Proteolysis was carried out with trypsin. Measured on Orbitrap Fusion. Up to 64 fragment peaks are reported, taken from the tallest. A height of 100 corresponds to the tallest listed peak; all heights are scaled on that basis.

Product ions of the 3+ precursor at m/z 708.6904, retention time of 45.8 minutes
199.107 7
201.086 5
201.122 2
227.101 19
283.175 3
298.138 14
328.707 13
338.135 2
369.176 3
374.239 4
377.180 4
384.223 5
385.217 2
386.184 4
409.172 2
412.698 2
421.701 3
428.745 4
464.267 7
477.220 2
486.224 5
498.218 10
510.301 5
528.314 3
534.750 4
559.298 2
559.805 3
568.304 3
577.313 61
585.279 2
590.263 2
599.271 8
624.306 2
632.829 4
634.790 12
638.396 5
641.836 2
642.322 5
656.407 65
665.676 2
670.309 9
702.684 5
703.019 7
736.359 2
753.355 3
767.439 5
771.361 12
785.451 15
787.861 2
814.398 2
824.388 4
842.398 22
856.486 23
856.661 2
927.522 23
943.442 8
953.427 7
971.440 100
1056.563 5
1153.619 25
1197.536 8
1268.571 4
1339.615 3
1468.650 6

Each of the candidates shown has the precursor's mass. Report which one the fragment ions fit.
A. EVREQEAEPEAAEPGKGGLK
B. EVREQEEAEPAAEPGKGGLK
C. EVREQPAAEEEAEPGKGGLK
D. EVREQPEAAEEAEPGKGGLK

A, that is, EVREQEAEPEAAEPGKGGLK.

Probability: 0.99
Peaks accounted for: internal EP-CO at 199.11, internal EA at 201.09, a2 at 201.12, internal EP at 227.10, internal PGK at 283.18, internal AEP at 298.14, y7++ at 328.71, internal PEAA at 369.18, y4 at 374.24, b6-H2O++ at 377.18, y8-H2O++ at 384.22, b3 at 385.22, b6++ at 386.18, b7-H2O++ at 412.70, b7++ at 421.70, y9++ at 428.75, y10++ at 464.27, b8-H2O++ at 477.22, b8++ at 486.22, internal PEAAE at 498.22, internal PGKGGL at 510.30, b9++ at 534.75, y12-H2O++ at 568.30, y12++ at 577.31, b10-H2O++ at 590.26, b10++ at 599.27, b5-H2O at 624.31, y13-H2O++ at 632.83, b11++ at 634.79, y13++ at 641.84, b5 at 642.32, y7 at 656.41, y19+++ at 665.68, b12++ at 670.31, parent-H2O+++ at 702.68, parent-NH3+++ at 703.02, b6-H2O at 753.36, y8-H2O at 767.44, b6 at 771.36, y8 at 785.45, a7 at 814.40, b7-H2O at 824.39, b7 at 842.40, y9 at 856.49, y10 at 927.52, a8 at 943.44, b8-H2O at 953.43, b8 at 971.44, y11 at 1056.56, y12 at 1153.62, b10 at 1197.54, b11 at 1268.57, b12 at 1339.62, b13 at 1468.65